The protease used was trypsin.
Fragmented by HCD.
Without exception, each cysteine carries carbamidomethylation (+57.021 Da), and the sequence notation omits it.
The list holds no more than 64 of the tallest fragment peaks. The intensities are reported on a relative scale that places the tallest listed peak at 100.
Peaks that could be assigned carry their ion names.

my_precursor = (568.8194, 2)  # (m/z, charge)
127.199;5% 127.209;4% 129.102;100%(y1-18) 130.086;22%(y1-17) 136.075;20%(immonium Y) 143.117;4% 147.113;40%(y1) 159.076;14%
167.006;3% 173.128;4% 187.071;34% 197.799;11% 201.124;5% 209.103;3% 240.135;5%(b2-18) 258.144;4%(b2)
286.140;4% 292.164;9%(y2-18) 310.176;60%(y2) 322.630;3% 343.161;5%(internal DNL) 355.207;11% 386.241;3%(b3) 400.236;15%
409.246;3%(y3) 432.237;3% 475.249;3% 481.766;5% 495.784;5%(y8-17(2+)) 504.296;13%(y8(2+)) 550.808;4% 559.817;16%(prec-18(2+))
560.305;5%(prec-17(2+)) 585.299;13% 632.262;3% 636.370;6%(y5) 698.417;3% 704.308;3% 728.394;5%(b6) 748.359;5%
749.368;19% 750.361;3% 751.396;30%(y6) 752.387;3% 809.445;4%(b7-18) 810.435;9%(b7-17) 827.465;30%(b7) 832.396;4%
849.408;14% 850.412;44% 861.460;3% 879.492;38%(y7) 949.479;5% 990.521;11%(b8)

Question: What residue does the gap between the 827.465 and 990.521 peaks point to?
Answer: A difference of 163.056 is observed; it matches tyrosine (Y), residue mass 163.063.

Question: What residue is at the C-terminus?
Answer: Lysine (K)

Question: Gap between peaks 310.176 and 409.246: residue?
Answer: The match is valine (V): gap 99.070, residue mass 99.068.

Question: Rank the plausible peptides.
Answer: (ac)-SKKDNLVYK, secure
Likely interfering peptide: DAVTYTEHAK (2+, m/z 567.77): 187.07 (b2), 286.14 (b3), 355.21 (y3), 585.30 (y5), 748.36 (y6), 849.41 (y7)